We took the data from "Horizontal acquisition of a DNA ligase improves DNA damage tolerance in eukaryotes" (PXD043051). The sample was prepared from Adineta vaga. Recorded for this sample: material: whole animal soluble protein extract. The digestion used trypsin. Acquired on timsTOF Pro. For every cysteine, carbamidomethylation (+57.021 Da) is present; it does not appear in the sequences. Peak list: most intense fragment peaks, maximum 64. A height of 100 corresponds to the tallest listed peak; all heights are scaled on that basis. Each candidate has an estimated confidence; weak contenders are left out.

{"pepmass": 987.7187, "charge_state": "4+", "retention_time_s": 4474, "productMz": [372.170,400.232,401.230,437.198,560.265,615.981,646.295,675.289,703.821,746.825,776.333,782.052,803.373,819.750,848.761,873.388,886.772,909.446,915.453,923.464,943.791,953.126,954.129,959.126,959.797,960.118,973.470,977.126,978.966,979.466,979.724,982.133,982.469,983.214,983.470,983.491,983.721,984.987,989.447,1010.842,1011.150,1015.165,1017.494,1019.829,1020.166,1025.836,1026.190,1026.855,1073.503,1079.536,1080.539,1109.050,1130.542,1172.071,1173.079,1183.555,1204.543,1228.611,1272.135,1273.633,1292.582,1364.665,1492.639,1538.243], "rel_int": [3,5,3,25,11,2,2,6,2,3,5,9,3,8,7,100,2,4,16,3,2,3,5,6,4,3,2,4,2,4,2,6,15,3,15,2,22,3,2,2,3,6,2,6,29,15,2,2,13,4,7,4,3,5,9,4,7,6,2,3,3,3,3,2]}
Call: GHFASSNPVINQIQHNVQWGQLSNSMSLPTDCPQR
Estimated probability: 90%
Not ruled out: none found
Calculated monoisotopic mass: 3946.8591 Da; Precursor mass error: -3.4 ppm; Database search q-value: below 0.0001; Precursor neutral mass: 3946.846 Da
Fragment ions: [(400.232, "y3"), (560.265, "y4"), (675.289, "y5"), (776.333, "y6"), (873.388, "y7"), (437.198, "y7(2+)"), (1073.503, "y9"), (1204.543, "y10"), (646.295, "y11(2+)"), (1492.639, "y13"), (746.825, "y13(2+)"), (803.373, "y14(2+)"), (973.470, "y34(4+)"), (1079.536, "b19(2+)"), (1172.071, "b21(2+)"), (1228.611, "b22(2+)"), (1272.135, "b23(2+)"), (915.453, "b25(3+)"), (959.126, "b26(3+)"), (1538.243, "b28(2+)"), (1025.836, "b28(3+)"), (1183.555, "b32(3+)"), (983.214, "precursor-H2O(4+)"), (983.470, "precursor-NH3(4+)"), (983.721, "precursor-NH3(4+) M+1")]